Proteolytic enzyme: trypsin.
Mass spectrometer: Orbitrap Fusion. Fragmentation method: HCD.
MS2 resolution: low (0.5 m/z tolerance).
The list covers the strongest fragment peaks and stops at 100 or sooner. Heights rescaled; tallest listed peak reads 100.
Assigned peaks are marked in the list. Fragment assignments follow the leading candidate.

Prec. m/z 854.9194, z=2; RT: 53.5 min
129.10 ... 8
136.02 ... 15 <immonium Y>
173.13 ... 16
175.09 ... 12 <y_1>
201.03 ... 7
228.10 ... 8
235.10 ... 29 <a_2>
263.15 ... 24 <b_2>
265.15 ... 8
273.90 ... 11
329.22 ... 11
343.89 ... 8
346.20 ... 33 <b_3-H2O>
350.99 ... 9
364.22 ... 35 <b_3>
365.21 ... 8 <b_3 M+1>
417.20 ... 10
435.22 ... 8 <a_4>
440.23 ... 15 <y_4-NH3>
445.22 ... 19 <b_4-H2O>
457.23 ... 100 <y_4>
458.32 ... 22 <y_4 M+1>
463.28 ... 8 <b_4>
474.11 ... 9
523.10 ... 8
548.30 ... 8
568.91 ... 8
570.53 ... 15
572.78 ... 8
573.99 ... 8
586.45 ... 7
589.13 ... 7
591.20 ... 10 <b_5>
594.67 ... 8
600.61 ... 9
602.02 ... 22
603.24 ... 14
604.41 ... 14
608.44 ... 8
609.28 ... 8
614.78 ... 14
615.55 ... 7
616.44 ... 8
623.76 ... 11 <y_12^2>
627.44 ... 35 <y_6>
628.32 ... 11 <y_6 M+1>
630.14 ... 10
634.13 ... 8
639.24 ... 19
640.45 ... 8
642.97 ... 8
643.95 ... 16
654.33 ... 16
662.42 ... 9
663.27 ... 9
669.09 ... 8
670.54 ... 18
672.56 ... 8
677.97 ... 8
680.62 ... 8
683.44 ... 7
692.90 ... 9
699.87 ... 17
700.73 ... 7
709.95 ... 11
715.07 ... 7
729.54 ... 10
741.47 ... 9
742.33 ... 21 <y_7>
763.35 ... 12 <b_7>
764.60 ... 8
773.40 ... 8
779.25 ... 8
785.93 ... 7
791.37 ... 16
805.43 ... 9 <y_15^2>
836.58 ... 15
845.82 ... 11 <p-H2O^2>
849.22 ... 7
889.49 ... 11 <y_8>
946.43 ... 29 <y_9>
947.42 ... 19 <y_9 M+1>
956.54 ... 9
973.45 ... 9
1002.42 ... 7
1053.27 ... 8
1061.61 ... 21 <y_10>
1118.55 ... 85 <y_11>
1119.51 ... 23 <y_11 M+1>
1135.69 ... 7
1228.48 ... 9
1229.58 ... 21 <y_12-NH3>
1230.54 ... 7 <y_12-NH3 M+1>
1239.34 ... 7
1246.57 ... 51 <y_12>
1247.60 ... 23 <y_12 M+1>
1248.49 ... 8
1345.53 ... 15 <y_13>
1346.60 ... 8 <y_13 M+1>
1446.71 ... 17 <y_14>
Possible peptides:
#1 VYTVQGDGFDGLPGQR (99%)
Mods: none
Formula: C75H113N21O25
Bond coverage: 12 of 15
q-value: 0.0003
Measured neutral mass: 1707.824 Da